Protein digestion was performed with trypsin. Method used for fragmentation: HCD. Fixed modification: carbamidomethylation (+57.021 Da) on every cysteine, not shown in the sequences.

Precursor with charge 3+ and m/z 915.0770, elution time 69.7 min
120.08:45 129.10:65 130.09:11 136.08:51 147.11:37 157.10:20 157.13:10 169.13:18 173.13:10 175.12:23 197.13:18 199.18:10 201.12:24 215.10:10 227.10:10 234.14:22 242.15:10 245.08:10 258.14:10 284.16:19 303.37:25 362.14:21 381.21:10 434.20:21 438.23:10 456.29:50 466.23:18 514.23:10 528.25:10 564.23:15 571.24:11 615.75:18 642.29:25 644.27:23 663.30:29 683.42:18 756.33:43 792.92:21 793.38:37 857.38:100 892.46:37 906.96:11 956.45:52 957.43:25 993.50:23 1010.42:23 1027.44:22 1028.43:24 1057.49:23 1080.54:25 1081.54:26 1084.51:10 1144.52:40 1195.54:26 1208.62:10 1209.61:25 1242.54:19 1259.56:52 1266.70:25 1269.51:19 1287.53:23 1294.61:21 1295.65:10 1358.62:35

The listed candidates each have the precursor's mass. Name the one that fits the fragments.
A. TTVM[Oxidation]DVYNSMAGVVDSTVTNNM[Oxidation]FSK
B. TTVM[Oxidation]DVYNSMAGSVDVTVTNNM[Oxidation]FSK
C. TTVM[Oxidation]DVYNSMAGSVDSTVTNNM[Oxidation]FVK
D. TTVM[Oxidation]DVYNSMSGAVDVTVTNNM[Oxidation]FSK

A, i.e. TTVM[Oxidation]DVYNSMAGVVDSTVTNNM[Oxidation]FSK. b and y ions matched in the spectrum: 16 for A, 13 for B, 6 for C and 13 for D.

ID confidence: 99%
Peak annotations: immonium F 120.08, y_1-H2O 129.10, y_1-NH3 130.09, immonium Y 136.08, y_1 147.11, internal GV 157.10, internal TV-CO 173.13, internal TV 201.12, internal DV 215.10, y_2 234.14, b_3-H2O 284.16, internal VM[Oxidation]D 362.14, y_3 381.21, y_4 528.25, b_5 564.23, y_5 642.29, b_6 663.30, y_6 756.33, y_15 2+ 793.38, y_7 857.38, y_8 956.45, y_9-CH4SO 993.50, b_9-NH3 1010.42, b_9 1027.44, y_9 1057.49, y_10 1144.52, y_11-NH3 1242.54, y_11 1259.56, b_12-NH3 1269.51, y_12 1358.62